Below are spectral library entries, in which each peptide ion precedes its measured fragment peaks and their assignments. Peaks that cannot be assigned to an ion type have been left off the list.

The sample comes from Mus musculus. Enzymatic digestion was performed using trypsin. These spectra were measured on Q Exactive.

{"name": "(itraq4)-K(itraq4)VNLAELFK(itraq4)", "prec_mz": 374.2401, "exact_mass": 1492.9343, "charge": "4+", "masses": [120.081, 145.108, 291.215, 315.713, 372.255, 407.774, 438.283, 630.418], "heights": [74, 52, 81, 100, 33, 15, 44, 24], "label": ["imm(F)", "cleaved tag", "y1+", "b3++", "b4++", "b5++", "y2+", "b3+"]}
P(correct): 0.99

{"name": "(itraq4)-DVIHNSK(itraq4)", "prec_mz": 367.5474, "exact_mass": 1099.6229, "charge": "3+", "masses": [110.072, 145.109, 251.151, 260.137, 291.215, 331.210, 359.205, 360.237, 378.248, 444.295, 472.290, 475.264, 492.291], "heights": [100, 6, 3, 41, 16, 13, 42, 3, 18, 7, 12, 8, 10], "label": ["imm(H)", "cleaved tag", "internal IH", "b1+", "y1+", "a2+", "b2+", "y2-H2O+", "y2+", "a3+", "b3+", "y3-NH3+", "y3+"]}
P(correct): 0.99